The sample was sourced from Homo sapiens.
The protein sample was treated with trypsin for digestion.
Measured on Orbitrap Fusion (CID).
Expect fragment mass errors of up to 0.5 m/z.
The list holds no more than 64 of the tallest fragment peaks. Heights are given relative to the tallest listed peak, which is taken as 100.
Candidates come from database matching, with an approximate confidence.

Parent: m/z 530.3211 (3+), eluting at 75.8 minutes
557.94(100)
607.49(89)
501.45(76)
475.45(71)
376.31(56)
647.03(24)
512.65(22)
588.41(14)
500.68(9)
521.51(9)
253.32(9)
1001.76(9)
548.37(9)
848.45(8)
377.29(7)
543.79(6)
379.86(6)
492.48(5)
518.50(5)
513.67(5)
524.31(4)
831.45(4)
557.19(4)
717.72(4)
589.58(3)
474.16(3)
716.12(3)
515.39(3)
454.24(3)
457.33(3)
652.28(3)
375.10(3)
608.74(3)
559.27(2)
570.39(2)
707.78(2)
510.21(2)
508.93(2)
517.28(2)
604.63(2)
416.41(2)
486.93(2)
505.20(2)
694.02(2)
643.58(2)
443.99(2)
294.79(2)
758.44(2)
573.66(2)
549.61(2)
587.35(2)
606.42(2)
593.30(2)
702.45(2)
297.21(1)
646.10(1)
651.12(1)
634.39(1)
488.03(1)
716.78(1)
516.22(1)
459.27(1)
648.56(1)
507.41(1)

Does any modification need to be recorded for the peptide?
Yes. Modification list: a TMT 6/10/11-plex tag on the N-terminus, acetylation on K7 and a TMT 6/10/11-plex tag on K10.

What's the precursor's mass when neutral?
A neutral mass of 1587.941 Da follows from (m/z − 1.00728) × 3.

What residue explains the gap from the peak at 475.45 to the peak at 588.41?
The observed gap, 112.96, agrees with the residue mass of leucine or isoleucine (L/I), 113.08.

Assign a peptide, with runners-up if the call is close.
[TMT6plex]-FGNPGEK[Acetyl]LVK[TMT6plex] 99%

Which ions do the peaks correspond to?
557.94: b8²⁺, 501.45: b7²⁺, 475.45: y2, 376.31: y1, 512.65: y7-H2O²⁺, 588.41: y3, 521.51: y7²⁺, 1001.76: b7, 548.37: b3, 377.29: b1, 831.45: b6, 589.58: y3 M+1, 457.33: y2-H2O, 702.45: b5

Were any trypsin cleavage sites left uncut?
No.

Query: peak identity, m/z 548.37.
m/z 548.37 is labelled b3, which refers to the first 3 residues (FGN), charge 1+.

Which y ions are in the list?
y1, y2, y3 and y7.

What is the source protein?
Probable ATP-dependent RNA helicase DDX5 (DDX5, P17844), residues 34 to 43.